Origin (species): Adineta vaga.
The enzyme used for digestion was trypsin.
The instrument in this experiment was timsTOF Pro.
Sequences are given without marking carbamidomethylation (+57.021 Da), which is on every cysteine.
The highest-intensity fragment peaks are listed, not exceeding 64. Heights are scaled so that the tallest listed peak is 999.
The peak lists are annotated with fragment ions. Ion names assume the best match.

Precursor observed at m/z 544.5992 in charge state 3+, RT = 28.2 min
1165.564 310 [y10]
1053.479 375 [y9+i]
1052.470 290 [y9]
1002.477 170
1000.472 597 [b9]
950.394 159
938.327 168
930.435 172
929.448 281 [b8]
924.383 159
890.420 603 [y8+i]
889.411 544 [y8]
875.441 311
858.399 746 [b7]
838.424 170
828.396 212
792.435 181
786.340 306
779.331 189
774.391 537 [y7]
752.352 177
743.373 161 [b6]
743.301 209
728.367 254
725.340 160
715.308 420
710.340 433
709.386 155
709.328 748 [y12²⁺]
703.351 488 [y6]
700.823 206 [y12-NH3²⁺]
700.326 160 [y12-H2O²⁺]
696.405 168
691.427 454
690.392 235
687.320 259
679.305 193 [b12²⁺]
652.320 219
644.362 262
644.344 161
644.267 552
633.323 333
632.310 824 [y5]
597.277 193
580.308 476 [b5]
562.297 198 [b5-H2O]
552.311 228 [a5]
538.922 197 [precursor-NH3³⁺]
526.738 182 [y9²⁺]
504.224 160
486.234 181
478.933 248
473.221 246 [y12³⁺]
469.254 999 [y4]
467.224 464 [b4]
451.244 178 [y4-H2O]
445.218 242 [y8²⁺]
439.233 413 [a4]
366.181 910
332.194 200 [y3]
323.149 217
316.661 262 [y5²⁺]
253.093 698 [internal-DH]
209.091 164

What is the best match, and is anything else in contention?
TIDHLYDAAYHGQK [0.99]